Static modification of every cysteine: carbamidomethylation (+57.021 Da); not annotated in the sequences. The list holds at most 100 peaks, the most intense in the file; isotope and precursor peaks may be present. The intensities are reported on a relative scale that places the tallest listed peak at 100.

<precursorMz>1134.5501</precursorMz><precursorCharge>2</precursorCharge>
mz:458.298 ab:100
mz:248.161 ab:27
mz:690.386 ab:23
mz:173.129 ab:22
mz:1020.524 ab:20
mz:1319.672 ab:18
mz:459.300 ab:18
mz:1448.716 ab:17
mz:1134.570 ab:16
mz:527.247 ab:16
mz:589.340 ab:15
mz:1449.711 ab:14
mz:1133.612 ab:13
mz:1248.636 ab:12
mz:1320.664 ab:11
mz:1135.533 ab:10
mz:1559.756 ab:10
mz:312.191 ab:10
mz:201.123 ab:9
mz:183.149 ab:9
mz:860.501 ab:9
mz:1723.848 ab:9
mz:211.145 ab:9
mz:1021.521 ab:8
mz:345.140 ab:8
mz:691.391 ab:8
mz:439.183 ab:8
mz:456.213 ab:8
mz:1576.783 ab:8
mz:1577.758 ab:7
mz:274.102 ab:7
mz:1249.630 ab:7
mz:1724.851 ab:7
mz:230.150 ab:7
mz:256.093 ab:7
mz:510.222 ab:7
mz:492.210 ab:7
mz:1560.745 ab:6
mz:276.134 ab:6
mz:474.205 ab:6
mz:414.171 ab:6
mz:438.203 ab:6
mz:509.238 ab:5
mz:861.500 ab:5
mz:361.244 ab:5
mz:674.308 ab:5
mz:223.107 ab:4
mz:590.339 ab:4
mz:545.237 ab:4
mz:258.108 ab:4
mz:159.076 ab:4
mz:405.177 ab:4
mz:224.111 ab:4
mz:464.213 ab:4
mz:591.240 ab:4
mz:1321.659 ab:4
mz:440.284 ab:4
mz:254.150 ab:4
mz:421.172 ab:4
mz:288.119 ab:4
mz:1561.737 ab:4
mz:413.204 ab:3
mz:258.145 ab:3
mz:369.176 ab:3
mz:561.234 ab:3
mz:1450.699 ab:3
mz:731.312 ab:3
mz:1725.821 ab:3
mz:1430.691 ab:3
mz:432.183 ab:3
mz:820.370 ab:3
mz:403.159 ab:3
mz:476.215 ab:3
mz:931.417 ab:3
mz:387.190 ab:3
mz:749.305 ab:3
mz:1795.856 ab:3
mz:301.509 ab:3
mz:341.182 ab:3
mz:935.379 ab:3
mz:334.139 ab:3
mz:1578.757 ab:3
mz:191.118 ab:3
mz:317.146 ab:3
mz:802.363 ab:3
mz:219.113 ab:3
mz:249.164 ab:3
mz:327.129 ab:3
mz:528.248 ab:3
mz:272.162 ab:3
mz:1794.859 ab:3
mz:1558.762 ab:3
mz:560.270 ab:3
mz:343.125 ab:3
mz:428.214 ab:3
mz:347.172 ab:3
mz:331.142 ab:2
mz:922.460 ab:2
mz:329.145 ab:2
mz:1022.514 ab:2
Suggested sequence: SIGTDAFQEADICGITMPITK, very high, 99%
Modifications: only the fixed ones; Molecular formula: C97H158N24O34S2; Monoisotopic mass: 2267.0814 Da; Mass error: +1.9 ppm; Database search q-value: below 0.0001
What each peak is: {"159.076": "internal-GT", "173.129": "a(2)", "183.149": "internal-PI-28", "191.118": "internal-AF-28", "201.123": "b(2)", "211.145": "internal-PI", "219.113": "internal-AF", "230.150": "a(3)", "248.161": "y(2)", "249.164": "y(2) M+1", "254.150": "internal-IGT-18", "256.093": "internal-GTD-18", "258.108": "internal-QE", "258.145": "b(3)", "272.162": "internal-IGT", "274.102": "internal-GTD", "276.134": "internal-FQ", "288.119": "internal-TDA", "312.191": "internal-PIT", "329.145": "internal-QEA", "331.142": "internal-ICG", "334.139": "internal-DAF", "341.182": "b(4)-18", "345.140": "internal-GTDA", "347.172": "internal-AFQ", "361.244": "y(3)", "387.190": "internal-IGTD", "405.177": "internal-FQE", "440.284": "y(4)-18", "456.213": "b(5)-18", "458.298": "y(4)", "459.300": "y(4) M+1", "476.215": "internal-AFQE", "527.247": "b(6)-18", "528.248": "b(6)-18 M+1", "589.340": "y(5)", "590.339": "y(5) M+1", "690.386": "y(6)", "691.391": "y(6) M+1", "860.501": "y(8)", "861.500": "y(8) M+1", "931.417": "b(9)-18", "1020.524": "y(9)", "1021.521": "y(9) M+1", "1248.636": "y(11)", "1249.630": "y(11) M+1", "1319.672": "y(12)", "1320.664": "y(12) M+1", "1321.659": "y(12) M+2", "1430.691": "y(13)-18", "1448.716": "y(13)", "1449.711": "y(13) M+1", "1558.762": "y(14)-18", "1559.756": "y(14)-17", "1576.783": "y(14)", "1723.848": "y(15)", "1724.851": "y(15) M+1"}

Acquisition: The sample originates from Streptomyces peucetius subsp. caesius. Proteins were digested with trypsin. Instrument and fragmentation method: Q Exactive HF, HCD.